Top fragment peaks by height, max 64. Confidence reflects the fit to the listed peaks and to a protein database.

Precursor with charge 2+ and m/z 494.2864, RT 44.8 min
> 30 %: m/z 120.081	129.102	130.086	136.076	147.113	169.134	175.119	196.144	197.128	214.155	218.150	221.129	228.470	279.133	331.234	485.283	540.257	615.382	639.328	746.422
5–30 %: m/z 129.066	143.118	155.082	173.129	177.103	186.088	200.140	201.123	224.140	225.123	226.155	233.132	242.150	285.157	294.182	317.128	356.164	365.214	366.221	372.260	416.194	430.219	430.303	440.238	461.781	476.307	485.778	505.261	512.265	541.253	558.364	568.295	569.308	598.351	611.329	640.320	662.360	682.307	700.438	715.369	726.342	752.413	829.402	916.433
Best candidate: QLMGQVLAK - confident, 99%
Formula: C43H78N12O12S
Monoisotopic mass: 986.5583 Da
Intensity explained: 51%
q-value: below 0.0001
From protein: Myb-binding protein 1A (MYBBP1A, Q9BQG0)
Protein positions: 1054-1062
Protein's organism: Homo sapiens
Measured neutral mass: 986.558 Da
Residues the ladder does not order: Q1-L2
Ions assigned: y(6) 615.38; y(7) 746.42; y(1)-H2O 129.10; y(1) 147.11; a(2) 214.16; y(2) 218.15; b(6)-H2O 639.33; p-H2O²⁺ 485.28; y(1)-NH3 130.09; y(3) 331.23; b(5)-H2O 540.26; internal-GQV 285.16; y(4) 430.30; p-NH3²⁺ 485.78; b(2)-H2O 224.14; internal-MGQ 317.13; internal-GQ 186.09; b(7)-H2O 752.41; b(3)-NH3 356.16; y(2)-NH3 201.12; internal-MGQV 416.19; b(2) 242.15; y(2)-H2O 200.14; y(6)-NH3 598.35; b(2)-NH3 225.12; y(5) 558.36

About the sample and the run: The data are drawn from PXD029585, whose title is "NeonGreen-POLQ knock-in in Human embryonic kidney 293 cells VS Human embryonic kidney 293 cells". This sample is of Homo sapiens origin. Recorded for this sample: strain: HEK-293T; material: nuclear extract; extract: mNeonGreen-Trap immunoprecipitation. Peptides were generated by digestion with trypsin. Recorded with HCD fragmentation (instrument: Orbitrap Exploris 480).